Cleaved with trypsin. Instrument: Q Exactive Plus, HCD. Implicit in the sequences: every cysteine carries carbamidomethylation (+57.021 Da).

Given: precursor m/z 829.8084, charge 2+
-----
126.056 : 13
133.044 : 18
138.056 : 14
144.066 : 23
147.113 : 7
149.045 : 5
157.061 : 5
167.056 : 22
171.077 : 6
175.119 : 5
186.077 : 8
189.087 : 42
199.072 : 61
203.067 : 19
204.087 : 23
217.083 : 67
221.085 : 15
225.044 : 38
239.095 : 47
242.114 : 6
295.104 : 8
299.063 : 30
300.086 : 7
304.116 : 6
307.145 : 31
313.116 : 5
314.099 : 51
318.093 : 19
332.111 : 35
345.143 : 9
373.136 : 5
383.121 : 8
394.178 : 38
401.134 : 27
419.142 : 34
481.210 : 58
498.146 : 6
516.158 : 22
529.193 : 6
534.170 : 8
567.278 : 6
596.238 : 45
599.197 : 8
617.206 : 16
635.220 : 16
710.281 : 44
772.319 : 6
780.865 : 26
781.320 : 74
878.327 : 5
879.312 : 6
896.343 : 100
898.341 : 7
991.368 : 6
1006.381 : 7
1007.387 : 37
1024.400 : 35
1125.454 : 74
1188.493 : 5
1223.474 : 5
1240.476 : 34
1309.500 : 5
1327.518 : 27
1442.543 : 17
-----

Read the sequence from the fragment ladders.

Charge 2+ and m/z 829.8084 put the neutral mass of the precursor at 1657.602 Da.

With water plus a proton (19.018) as the starting point, the y ladder from the C-terminus reads:
y1 147.113: +128.095 = K
y2 307.145: +160.032 = C(+57.02)
y3 394.178: +87.033 = S
y4 481.210: +87.032 = S
y5 596.238: +115.028 = D
y6 710.281: +114.043 = N
y7 781.320: +71.039 = A
y8 896.343: +115.023 = D
y9 1024.400: +128.057 = Q
y10 1125.454: +101.054 = T
y11 1240.476: +115.022 = D
y12 1327.518: +87.042 = S
y13 1442.543: +115.025 = D
MH+ exceeds the last y ion by 216.07, corresponding to maybe D + T, or E + S; order not shown

Starting from a proton (1.007), the b series reads from the N-terminus:
b2 217.083: +216.076 = maybe D + T, or E + S; order not shown
b3 332.111: +115.028 = D
b4 419.142: +87.031 = S
b5 534.170: +115.028 = D
b6 635.220: +101.050 = T

Together the steps give [216.076 Da]DSDTQDANDSSCK, with each open stretch written as its mass.

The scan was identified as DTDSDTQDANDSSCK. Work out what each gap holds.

DT weighs 216.075, for the gap of 216.076.
Total: 1657.601 Da calculated, 1657.602 Da from the precursor.

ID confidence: 99%
Fragment matches:
ion	m/z
Imm-C(cam)	133.044
y1	147.113
a2	189.087
b2-H2O	199.072
internal DS	203.067
b2	217.083
internal DSD-H2O	300.086
a3	304.116
y2	307.145
b3-H2O	314.099
internal DSD	318.093
b3	332.111
internal DTQ	345.143
y3	394.178
b4-H2O	401.134
b4	419.142
y4	481.210
b5-H2O	516.158
b5	534.170
y5	596.238
b6-H2O	617.206
b6	635.220
y6	710.281
y7	781.320
y8-H2O	878.327
y8-NH3	879.312
y8	896.343
y9-NH3	1007.387
y9	1024.400
y10	1125.454
y11	1240.476
y12-H2O	1309.500
y12	1327.518
y13	1442.543